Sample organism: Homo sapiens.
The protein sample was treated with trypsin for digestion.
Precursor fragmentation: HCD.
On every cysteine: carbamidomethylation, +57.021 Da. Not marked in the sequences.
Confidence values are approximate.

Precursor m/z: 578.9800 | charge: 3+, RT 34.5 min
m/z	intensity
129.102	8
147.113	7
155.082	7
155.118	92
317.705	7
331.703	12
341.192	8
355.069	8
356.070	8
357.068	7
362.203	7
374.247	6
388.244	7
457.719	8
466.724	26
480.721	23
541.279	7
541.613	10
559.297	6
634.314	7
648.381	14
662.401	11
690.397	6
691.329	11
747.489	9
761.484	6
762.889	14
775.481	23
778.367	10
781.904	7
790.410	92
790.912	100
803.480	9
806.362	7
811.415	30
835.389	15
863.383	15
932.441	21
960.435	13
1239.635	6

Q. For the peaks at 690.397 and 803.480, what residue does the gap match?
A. Subtraction gives 113.083, which matches the residue mass of leucine or isoleucine (L/I) (113.084).

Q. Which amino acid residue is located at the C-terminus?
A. The residue is lysine (K).

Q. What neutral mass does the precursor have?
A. 1733.918 Da, found by subtracting 1.00728 from the m/z and multiplying the difference by 3.

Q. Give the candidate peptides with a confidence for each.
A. [Acetyl]-LPSRPPLPGSGGSQSGAK 90%

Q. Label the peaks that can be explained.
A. 129.102 y1-H2O, 147.113 y1, 341.192 internal-PSR, 362.203 y4, 457.719 y11-H2O^2+, 466.724 y11^2+, 634.314 y7, 648.381 internal-PSRPPL, 662.401 a6, 690.397 b6, 691.329 y8, 775.481 a7, 778.367 y9, 781.904 y17-NH3^2+, 790.410 y17^2+, 790.912 y17^2+ isotope, 803.480 b7, 835.389 y10, 932.441 y11, 1239.635 y14

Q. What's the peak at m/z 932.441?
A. Ion y11 is the peak at m/z 932.441: the last 11 residues (PGSGGSQSGAK), charge 1+.

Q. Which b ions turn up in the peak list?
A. b6 and b7.

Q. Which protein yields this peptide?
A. Protein phosphatase methylesterase 1 (PPME1, Q9Y570), residues 13 to 30.

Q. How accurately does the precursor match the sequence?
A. By calculation the m/z is 578.9760, which means an error of +7.0 ppm.